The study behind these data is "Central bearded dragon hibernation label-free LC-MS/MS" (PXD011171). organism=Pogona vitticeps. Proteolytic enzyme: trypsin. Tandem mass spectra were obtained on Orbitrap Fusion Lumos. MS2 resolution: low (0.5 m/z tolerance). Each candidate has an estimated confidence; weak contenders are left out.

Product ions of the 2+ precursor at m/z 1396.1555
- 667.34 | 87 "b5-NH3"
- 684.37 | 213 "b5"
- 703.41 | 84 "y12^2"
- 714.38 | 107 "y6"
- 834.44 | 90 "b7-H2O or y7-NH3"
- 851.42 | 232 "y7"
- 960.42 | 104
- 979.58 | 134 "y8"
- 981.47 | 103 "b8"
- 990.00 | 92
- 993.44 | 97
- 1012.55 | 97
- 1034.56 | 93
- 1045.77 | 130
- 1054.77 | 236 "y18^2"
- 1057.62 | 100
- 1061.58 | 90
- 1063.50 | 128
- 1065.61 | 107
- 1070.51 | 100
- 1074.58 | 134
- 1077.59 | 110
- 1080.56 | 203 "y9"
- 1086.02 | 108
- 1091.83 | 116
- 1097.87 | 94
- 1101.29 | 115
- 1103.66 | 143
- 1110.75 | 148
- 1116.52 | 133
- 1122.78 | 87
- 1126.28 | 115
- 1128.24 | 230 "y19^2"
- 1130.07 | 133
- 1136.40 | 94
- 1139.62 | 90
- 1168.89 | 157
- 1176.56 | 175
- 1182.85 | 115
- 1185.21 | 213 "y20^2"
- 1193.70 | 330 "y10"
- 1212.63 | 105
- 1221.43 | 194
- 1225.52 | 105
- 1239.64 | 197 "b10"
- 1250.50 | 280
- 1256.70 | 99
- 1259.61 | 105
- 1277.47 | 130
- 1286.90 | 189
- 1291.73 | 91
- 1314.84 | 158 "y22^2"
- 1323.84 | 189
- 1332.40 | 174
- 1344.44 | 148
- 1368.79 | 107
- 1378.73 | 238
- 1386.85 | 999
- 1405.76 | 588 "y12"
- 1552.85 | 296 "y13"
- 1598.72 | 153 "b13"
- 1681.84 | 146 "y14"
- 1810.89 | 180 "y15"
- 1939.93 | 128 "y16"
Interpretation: YKMNFPAEEEFPDLTKHNNHMAK
Assignment confidence: 99%
Modified residues: none | Formula: C124H183N33O37S2 | Precursor mass error: +2.5 ppm | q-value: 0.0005 | Protein: Creatine kinase M-type (CKM, A0A6J0T6F6) | Protein positions: 10-32 | Order not fixed by the main ion series: K2-M3, P6-A7, P12-D13, N18-K23